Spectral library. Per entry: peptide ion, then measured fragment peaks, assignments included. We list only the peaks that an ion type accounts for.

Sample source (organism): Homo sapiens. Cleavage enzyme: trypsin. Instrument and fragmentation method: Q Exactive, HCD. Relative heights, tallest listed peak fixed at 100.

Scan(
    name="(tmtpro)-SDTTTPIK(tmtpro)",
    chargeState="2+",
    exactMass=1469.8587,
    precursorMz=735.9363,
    ms2=[
    (305.214,23,"cleaved tag"),
    (392.246,15,"b1"),
    (451.320,65,"y1"),
    (507.273,43,"b2"),
    (564.404,6,"y2"),
    (608.321,16,"b3"),
    (661.456,100,"y3"),
    (681.373,8,"a4"),
    (691.357,12,"b4-H2O"),
    (709.368,29,"b4"),
    (762.503,19,"y4"),
    (782.421,13,"a5"),
    (792.406,20,"b5-H2O"),
    (810.416,39,"b5"),
    (863.551,6,"y5"),
    (964.600,9,"y6"),
    (992.560,5,"a7"),
    (1020.551,11,"b7")
]
)
Estimated confidence: near certain

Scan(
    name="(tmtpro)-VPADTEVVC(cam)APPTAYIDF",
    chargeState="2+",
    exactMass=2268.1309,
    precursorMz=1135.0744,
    ms2=[
    (136.076,10,"imm(Y)"),
    (195.113,6,"internal PP"),
    (252.134,12,"internal PTA-H2O"),
    (270.145,9,"internal PTA"),
    (278.150,13,"internal PPT-H2O"),
    (284.124,6,"internal PAD"),
    (296.161,19,"internal PPT"),
    (305.214,11,"cleaved tag"),
    (367.198,32,"internal APPT"),
    (376.288,26,"a1"),
    (404.283,100,"b1"),
    (433.209,8,"internal PTAY"),
    (514.215,10,"internal PADTE"),
    (530.261,32,"internal PPTAY"),
    (572.373,7,"b3"),
    (613.283,9,"internal PADTEV"),
    (643.346,11,"internal PPTAYI"),
    (687.400,22,"b4"),
    (788.449,7,"b5"),
    (917.491,36,"b6"),
    (923.451,25,"y8"),
    (1016.559,21,"b7"),
    (1115.628,13,"b8"),
    (1275.659,10,"b9"),
    (1346.697,6,"b10")
]
)
Estimated confidence: near certain

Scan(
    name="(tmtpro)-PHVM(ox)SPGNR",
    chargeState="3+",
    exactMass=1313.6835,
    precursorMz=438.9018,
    ms2=[
    (110.072,100,"imm(H)"),
    (112.087,7,"imm(R-NH3)"),
    (155.081,5,"internal PG"),
    (158.092,6,"y1-NH3"),
    (175.119,25,"y1"),
    (269.125,6,"internal PGN"),
    (270.167,35,"b2 2+"),
    (272.136,4,"y2-NH3"),
    (289.162,4,"y2"),
    (305.214,48,"cleaved tag"),
    (319.701,8,"b3 2+"),
    (346.184,5,"y3"),
    (374.272,8,"a1"),
    (402.267,4,"b1"),
    (426.210,13,"y4-NH3"),
    (443.236,27,"y4"),
    (511.332,15,"a2"),
    (530.268,24,"y5"),
    (539.326,27,"b2"),
    (613.305,40,"y6-CH4SO"),
    (638.397,5,"b3"),
    (677.303,7,"y6"),
    (712.374,18,"y7-CH4SO"),
    (849.434,6,"y8-CH4SO")
]
)
Estimated confidence: near certain

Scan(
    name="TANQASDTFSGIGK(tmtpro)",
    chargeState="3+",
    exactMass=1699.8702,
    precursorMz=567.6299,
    ms2=[
    (101.071,6,"imm(Q)"),
    (120.081,65,"imm(F)"),
    (143.118,18,"internal GI-CO"),
    (145.097,14,"a2"),
    (171.112,4,"internal GI"),
    (173.092,9,"b2"),
    (243.108,12,"internal NQ"),
    (269.124,3,"b3-H2O"),
    (287.134,4,"b3"),
    (305.213,9,"cleaved tag"),
    (314.145,7,"internal ANQ"),
    (415.193,5,"b4"),
    (451.319,20,"y1"),
    (469.202,3,"b5-NH3"),
    (486.230,5,"b5"),
    (508.340,100,"y2"),
    (621.424,5,"y3"),
    (678.445,7,"y4"),
    (765.477,4,"y5"),
    (771.326,3,"b8-H2O"),
    (789.337,2,"b8")
]
)
Estimated confidence: near certain

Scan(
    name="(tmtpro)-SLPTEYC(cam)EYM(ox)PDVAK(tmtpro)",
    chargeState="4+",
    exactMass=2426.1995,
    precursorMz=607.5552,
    ms2=[
    (102.055,24,"imm(E)"),
    (136.076,100,"imm(Y)"),
    (185.092,12,"internal PD-CO"),
    (213.087,41,"internal PD"),
    (290.080,21,"internal C(cam)E"),
    (305.214,13,"cleaved tag"),
    (311.106,7,"internal YM(ox)"),
    (312.155,7,"internal PDV"),
    (324.100,8,"internal YC(cam)"),
    (392.246,53,"b1"),
    (451.319,55,"y1"),
    (453.143,23,"internal EYC(cam)"),
    (477.335,18,"a2"),
    (487.319,13,"b2-H2O"),
    (505.330,95,"b2"),
    (522.356,63,"y2"),
    (621.424,21,"y3"),
    (685.419,17,"b4-H2O"),
    (703.430,14,"b4"),
    (736.451,7,"y4"),
    (814.462,7,"b5-H2O"),
    (832.472,28,"b5"),
    (833.505,27,"y5")
]
)
Estimated confidence: near certain

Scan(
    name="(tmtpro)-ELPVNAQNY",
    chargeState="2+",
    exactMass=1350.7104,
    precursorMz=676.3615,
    ms2=[
    (101.071,7,"imm(Q)"),
    (136.076,14,"imm(Y)"),
    (158.092,7,"internal NA-CO"),
    (169.133,6,"internal PV-CO"),
    (182.081,8,"y1"),
    (186.087,8,"internal NA"),
    (197.128,5,"internal PV"),
    (200.103,6,"internal AQ"),
    (279.097,7,"y2-NH3"),
    (296.123,5,"y2"),
    (305.214,8,"cleaved tag"),
    (311.171,12,"internal PVN"),
    (382.208,4,"internal PVNA"),
    (406.171,4,"y3-H2O"),
    (406.261,7,"a1"),
    (434.256,52,"b1"),
    (519.342,10,"a2"),
    (547.339,100,"b2"),
    (644.393,9,"b3"),
    (715.466,9,"a4"),
    (743.461,27,"b4"),
    (857.504,13,"b5"),
    (928.541,5,"b6")
]
)
Estimated confidence: near certain